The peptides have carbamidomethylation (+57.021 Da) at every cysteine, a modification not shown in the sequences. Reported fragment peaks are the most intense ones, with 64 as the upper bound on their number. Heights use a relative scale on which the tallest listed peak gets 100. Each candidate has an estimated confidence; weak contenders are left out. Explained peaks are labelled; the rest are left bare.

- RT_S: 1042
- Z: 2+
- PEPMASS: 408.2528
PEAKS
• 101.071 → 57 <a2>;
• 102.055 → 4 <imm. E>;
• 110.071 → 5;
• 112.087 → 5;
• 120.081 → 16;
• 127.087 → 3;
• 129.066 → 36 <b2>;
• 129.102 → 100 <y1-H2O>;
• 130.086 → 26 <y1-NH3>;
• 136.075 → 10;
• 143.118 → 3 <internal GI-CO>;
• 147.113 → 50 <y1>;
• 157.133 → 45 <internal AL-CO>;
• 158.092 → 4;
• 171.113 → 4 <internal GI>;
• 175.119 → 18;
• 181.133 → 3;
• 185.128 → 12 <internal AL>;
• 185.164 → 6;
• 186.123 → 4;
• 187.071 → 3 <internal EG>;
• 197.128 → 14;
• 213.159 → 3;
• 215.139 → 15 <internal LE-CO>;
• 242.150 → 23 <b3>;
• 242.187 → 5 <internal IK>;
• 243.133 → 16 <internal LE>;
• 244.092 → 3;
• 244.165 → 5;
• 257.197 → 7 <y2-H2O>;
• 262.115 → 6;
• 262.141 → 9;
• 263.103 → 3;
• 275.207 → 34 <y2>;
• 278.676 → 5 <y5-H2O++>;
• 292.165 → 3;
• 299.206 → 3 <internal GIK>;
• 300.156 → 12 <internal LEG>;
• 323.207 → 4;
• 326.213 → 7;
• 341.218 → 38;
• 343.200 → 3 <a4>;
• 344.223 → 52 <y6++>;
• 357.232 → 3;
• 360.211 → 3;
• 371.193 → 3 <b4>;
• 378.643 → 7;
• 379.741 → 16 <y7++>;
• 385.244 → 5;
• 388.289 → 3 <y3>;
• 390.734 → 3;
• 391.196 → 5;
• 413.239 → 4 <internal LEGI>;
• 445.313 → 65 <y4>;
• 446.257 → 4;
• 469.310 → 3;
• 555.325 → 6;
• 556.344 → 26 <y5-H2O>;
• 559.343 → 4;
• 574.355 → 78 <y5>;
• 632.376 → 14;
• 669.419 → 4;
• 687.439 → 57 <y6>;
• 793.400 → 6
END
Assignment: GALEGIKK
Assignment confidence: 99%
Other possibilities: nothing close
Calculated mass: 814.4913 Da
Matched intensity: 77%
Cleavages seen: 7 of 7
Neutral mass: 814.491 Da

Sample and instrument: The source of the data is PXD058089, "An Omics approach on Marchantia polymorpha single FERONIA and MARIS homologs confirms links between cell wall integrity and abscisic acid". The specimen is from Marchantia polymorpha. The sample: run type: fraction series; material: thallus with rhizoids; pooled conditions: Tak-1, Tak-2, Mpfer-1, Mpmri-1; extract: strong cation exchange fractionation; fraction: SCX fraction 8. Proteins were proteolysed with trypsin. Setup: Q Exactive Plus, HCD.